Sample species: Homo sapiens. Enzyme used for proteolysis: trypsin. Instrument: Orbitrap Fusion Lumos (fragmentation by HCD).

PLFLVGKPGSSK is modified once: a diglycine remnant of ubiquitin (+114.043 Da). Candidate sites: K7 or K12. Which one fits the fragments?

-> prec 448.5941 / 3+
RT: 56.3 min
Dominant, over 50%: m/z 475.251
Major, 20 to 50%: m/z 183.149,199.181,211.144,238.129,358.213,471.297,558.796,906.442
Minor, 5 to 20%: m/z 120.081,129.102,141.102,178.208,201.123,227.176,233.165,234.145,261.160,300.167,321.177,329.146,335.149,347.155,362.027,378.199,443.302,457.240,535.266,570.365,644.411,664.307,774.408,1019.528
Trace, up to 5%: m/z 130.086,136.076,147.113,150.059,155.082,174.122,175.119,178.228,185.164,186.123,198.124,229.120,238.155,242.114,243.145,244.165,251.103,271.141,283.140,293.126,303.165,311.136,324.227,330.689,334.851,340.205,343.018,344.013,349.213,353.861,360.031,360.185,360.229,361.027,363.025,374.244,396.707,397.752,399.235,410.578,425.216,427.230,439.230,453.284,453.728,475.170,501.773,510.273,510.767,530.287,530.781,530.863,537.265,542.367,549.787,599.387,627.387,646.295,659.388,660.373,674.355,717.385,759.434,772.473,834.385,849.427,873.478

The site turns out to be K7: PLFLVGK(+114.04)PGSSK. A fit to y5²⁺ at 238.129, y4 at 378.199 and y5 at 475.251 is obtained with K7 and not with K12.

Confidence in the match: confident, 99%
Labelled peaks: 120.081 is imm F, 129.102 is y1-H2O, 130.086 is y1-NH3, 147.113 is y1, 155.082 is internal PG, 183.149 is a2, 211.144 is b2, 233.165 is internal LF-CO, 234.145 is y2, 238.129 is y5²⁺, 242.114 is internal PGS, 261.160 is internal LF, 300.167 is internal GK(+114.04), 303.165 is y3-H2O, 321.177 is y3, 329.146 is internal PGSS, 340.205 is b3-H2O, 358.213 is b3, 360.185 is y4-H2O, 360.229 is internal FLV, 374.244 is internal LFL, 378.199 is y4, 399.235 is internal VGK(+114.04), 443.302 is a4, 453.284 is b4-H2O, 457.240 is y5-H2O, 471.297 is b4, 475.251 is y5, 542.367 is a5, 570.365 is b5, 599.387 is a6, 627.387 is b6, 717.385 is y6, 774.408 is y7, 873.478 is y8